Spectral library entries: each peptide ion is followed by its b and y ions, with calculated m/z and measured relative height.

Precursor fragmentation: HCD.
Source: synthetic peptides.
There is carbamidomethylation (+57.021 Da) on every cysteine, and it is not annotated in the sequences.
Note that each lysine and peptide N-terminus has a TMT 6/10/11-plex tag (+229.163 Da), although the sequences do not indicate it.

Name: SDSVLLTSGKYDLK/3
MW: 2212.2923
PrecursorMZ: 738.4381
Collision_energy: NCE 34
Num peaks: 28
317.202 16 b1
376.276 38 y1
432.229 70 b2
489.360 100 y2
519.261 27 b3
562.858 8 y5^2
591.368 20 y6^2
604.387 17 y3
618.330 48 b4
634.884 20 y7^2
685.408 29 y8^2
723.932 29 b10^2
731.414 52 b5
741.950 24 y9^2
767.450 21 y4
798.492 26 y10^2
805.464 10 b11^2
844.498 22 b6
848.026 8 y11^2
862.977 84 b12^2
891.542 29 y12^2
919.519 8 b13^2
945.545 7 b7
949.056 9 y13^2
1032.578 3 b8
1089.599 3 b9
1268.761 5 y7
1482.893 3 y9

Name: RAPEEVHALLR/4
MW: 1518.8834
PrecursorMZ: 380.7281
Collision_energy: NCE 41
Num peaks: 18
175.119 56 y1
193.639 12 b1^2
229.158 6 b2^2
277.684 5 b3^2
288.203 23 y2
305.195 9 y5^2
342.206 55 b4^2
386.271 8 b1
401.287 27 y3
406.727 100 b5^2
456.261 11 b6^2
457.308 3 b2
472.324 48 y4
524.790 3 b7^2
609.383 8 y5
683.404 11 b4
812.446 22 b5
911.515 2 b6

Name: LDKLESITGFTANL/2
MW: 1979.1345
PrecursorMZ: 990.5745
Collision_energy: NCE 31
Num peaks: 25
246.145 16 y2
317.182 4 y3
343.254 28 b1
418.230 6 y4
458.281 23 b2
565.298 2 y5
622.320 2 y6
629.395 27 b7^2
679.918 31 b8^2
708.429 46 b9^2
723.367 6 y7
781.963 76 b10^2
815.539 4 b3
832.487 100 b11^2
868.006 61 b12^2
925.027 76 b13^2
928.623 5 b4
1057.666 11 b5
1144.698 6 b6
1257.782 12 b7
1358.830 6 b8
1415.851 4 b9
1522.868 2 y12
1562.919 2 b10
1637.895 2 y13